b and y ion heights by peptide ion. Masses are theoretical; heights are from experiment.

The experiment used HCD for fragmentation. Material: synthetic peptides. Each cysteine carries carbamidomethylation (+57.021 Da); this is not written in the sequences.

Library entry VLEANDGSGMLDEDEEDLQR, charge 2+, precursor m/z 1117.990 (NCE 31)
1148.470 [100] = y9+
1261.554 [89] = y10+
1449.616 [80] = y12+
213.160 [78] = b2+
416.262 [63] = y3+
1593.670 [63] = y14+
1033.443 [60] = y8+
789.374 [49] = y6+
342.202 [44] = b3+
904.401 [41] = y7+
531.289 [36] = y4+
175.119 [32] = y1+
1708.697 [30] = y15+
660.331 [29] = y5+
1536.648 [29] = y13+
1392.595 [28] = y11+
303.178 [27] = y2+
1822.740 [21] = y16+
642.309 [14] = b6+
413.239 [13] = b4+
1893.777 [10] = y17+
527.282 [7] = b5+
1575.648 [6] = b15+
974.425 [4] = b10+
843.384 [4] = b9+
947.392 [2] = y17++
699.331 [2] = b7+
911.873 [2] = y16++
1068.455 [2] = y19++
854.852 [2] = y15++
786.363 [1] = b8+

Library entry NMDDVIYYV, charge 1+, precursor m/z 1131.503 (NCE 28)
575.213 [100] = b5+
476.145 [88] = b4+
688.297 [36] = b6+
246.091 [30] = b2+
851.360 [25] = b7+

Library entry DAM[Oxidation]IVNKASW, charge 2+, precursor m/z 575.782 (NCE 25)
704.373 [100] = y6+
334.107 [95] = b3+
817.457 [74] = y7+
946.466 [74] = b9+
205.097 [70] = y1+
605.304 [56] = y5+
292.129 [54] = y2+
482.750 [49] = y8++
859.434 [47] = b8+
447.191 [36] = b4+
546.259 [19] = b5+
964.492 [11] = y8+
491.261 [11] = y4+
187.071 [9] = b2+
473.737 [8] = b9++
518.268 [8] = y9++
394.702 [5] = b7++
788.397 [5] = b7+
660.302 [4] = b6+
430.221 [3] = b8++
363.166 [3] = y3+

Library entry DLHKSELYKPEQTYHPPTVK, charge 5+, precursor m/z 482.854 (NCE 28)
271.171 [100] = y5++
541.334 [47] = y5+
147.113 [39] = y1+
648.833 [35] = y11++
444.282 [23] = y4+
623.976 [22] = b15+++
722.360 [18] = b18+++
567.638 [18] = y14+++
866.931 [13] = b14++
734.875 [13] = b12++
432.891 [12] = y11+++
529.944 [12] = y13+++
229.118 [11] = b2+
366.177 [10] = b3+
785.399 [10] = b13++
494.272 [10] = b4+
490.253 [8] = b12+++
557.798 [7] = b9++
823.431 [7] = b7+
471.756 [6] = y8++
493.751 [6] = b8++
581.304 [6] = b5+
535.785 [5] = y9++
412.219 [5] = b7++
986.494 [5] = b8+
222.644 [4] = y4++
291.156 [4] = b5++
246.181 [3] = y2+

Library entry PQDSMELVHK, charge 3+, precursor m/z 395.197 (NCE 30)
428.178 [100] = b4+
284.172 [99] = y2+
147.113 [66] = y1+
341.146 [53] = b3+
383.240 [46] = y3+
226.119 [43] = b2+
496.324 [41] = y4+
625.367 [38] = y5+
688.261 [16] = b6+
559.218 [15] = b5+

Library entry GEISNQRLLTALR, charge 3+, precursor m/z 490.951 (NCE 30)
586.349 [100] = y10++
642.891 [72] = y11++
187.071 [16] = b2+
542.833 [15] = y9++
460.288 [10] = y4+
175.119 [6] = y1+
485.811 [5] = y8++
573.372 [4] = y5+
421.782 [2] = y7++
686.456 [2] = y6+
300.155 [2] = b3+
359.240 [2] = y3+
288.203 [1] = y2+
785.390 [1] = b7+
898.474 [1] = b8+
592.325 [1] = b11++
393.199 [1] = b7++
387.187 [1] = b4+
230.648 [1] = y4++

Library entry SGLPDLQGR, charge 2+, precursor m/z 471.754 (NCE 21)
343.185 [100] = y6++
685.363 [60] = y6+
258.145 [17] = b3+
399.727 [8] = y7++
473.283 [3] = y4+
588.310 [3] = y5+
360.199 [2] = y3+
232.140 [1] = y2+
145.061 [1] = b2+
355.198 [1] = b4+
798.447 [1] = y7+
583.309 [1] = b6+
711.367 [1] = b7+
175.119 [1] = y1+
470.225 [1] = b5+
855.468 [1] = y8+
428.238 [1] = y8++
294.659 [1] = y5++

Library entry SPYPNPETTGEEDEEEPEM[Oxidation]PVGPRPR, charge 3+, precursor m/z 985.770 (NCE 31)
1199.029 [100] = y21++
1304.577 [77] = y23++
185.092 [57] = b2+
348.155 [40] = b3+
1085.981 [27] = y19++
1256.051 [21] = y22++
984.934 [15] = y17++
576.303 [15] = y10++
1035.458 [14] = y18++
559.251 [13] = b5+
1386.109 [12] = y24++
769.867 [11] = y13++
272.172 [9] = y2+
1150.503 [9] = y20++
1151.599 [8] = y10+
389.738 [7] = y7++
445.208 [7] = b4+
640.824 [6] = y11++
956.423 [6] = y16++
463.255 [6] = y8++
175.119 [6] = y1+
1538.727 [5] = y13+